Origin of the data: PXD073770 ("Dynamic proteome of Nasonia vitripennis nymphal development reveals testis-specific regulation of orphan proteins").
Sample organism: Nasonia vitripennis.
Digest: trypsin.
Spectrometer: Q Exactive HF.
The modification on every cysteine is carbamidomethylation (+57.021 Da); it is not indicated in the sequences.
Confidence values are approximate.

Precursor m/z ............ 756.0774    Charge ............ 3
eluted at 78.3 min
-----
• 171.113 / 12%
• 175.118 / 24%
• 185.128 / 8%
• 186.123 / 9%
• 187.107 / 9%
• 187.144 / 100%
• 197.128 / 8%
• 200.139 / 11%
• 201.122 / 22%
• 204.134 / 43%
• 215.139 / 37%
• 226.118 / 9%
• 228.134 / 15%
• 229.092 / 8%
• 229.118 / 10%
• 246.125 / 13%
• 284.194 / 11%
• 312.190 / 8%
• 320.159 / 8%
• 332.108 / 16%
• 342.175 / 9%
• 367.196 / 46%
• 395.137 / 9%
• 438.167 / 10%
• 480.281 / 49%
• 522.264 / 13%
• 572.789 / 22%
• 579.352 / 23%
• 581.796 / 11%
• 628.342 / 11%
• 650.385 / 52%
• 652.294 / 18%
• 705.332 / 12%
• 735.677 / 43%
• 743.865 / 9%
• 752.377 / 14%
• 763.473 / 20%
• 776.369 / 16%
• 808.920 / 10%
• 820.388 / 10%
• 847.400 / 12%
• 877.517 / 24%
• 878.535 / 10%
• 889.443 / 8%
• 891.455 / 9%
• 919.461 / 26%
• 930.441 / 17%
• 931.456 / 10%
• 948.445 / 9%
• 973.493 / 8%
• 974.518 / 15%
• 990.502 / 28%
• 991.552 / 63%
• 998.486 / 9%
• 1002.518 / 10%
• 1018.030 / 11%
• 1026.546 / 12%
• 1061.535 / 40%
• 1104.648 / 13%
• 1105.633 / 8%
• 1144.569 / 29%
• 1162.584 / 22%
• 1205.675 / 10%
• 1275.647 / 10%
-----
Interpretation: TLGENHPAVAATLNNLAVLYGK (almost certain, 99%)
Monoisotopic mass: 2265.2117 Da; Precursor error: -0.6 ppm; Intensity explained: 73%; Bonds covered: 15 of 21; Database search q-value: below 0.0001
Peak identities:
m/z 204.134: y2
m/z 367.196: y3
m/z 480.281: y4
m/z 579.352: y5
m/z 650.385: y6
m/z 763.473: y7
m/z 877.517: y8
m/z 991.552: y9
m/z 1104.648: y10
m/z 1205.675: y11
m/z 1026.546: y20^2
m/z 215.139: b2
m/z 652.294: b6
m/z 820.388: b8
m/z 919.461: b9
m/z 990.502: b10
m/z 1061.535: b11
m/z 1162.584: b12
m/z 581.796: b12^2
m/z 1275.647: b13
m/z 752.377: b15^2
m/z 808.920: b16^2
m/z 186.123: y2-H2O
m/z 187.107: y2-NH3
m/z 974.518: y9-NH3
m/z 1018.030: y20-NH3^2
m/z 197.128: b2-H2O
m/z 522.264: b11-H2O^2
m/z 1144.569: b12-H2O
m/z 572.789: b12-H2O^2
m/z 743.865: b15-NH3^2
m/z 187.144: a2
m/z 171.113: LG internal
m/z 185.128: LA internal
m/z 200.139: LN-CO internal
m/z 228.134: LN internal
m/z 229.092: NN internal
m/z 284.194: LAV internal
m/z 342.175: LNN internal